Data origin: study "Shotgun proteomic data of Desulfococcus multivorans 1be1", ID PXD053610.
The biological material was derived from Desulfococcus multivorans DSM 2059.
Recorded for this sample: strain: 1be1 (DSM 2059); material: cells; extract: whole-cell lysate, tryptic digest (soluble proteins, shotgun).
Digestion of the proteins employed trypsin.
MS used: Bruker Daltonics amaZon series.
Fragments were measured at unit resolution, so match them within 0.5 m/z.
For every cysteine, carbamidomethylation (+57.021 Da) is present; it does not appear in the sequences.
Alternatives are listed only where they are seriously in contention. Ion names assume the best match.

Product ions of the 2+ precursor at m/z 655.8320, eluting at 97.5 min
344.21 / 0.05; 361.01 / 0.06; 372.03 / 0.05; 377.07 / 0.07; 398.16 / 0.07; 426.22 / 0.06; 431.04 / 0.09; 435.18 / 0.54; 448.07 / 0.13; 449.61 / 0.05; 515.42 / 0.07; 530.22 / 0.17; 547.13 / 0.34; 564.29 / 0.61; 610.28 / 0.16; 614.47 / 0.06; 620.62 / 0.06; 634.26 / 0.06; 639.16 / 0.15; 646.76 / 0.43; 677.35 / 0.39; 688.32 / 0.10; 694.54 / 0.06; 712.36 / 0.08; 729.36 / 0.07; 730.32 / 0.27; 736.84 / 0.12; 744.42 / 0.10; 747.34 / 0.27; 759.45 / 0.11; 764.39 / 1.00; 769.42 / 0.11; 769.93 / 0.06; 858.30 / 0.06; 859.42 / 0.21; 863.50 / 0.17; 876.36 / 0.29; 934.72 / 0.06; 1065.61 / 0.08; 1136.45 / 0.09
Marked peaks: 435.18 -> y3 +PYR | 564.29 -> y4 +E | 677.35 -> y5 +L | 764.39 -> y6 +S | 863.50 -> y7 +V | 1065.61 -> y9 +MA | 377.07 -> b3 +MNM | 448.07 -> b4 +A | 547.13 -> b5 +V | 634.26 -> b6 +S | 747.34 -> b7 +L | 876.36 -> b8 +E | 1136.45 -> b10 +PY | 431.04 -> b4-NH3 | 530.22 -> b5-NH3 | 729.36 -> b7-H2O | 730.32 -> b7-NH3 | 858.30 -> b8-H2O | 859.42 -> b8-NH3 | 646.76 -> parent-H2O++
Match: MNMAVSLEPYR
Confidence: 0.99
Mods: none | Elemental formula: C56H91N15O17S2 | Mass error: +25.6 ppm | Matched intensity: 76% | Cleavages seen: 8 of 10 | Species: Desulfococcus multivorans | Observed mass: 1309.649 Da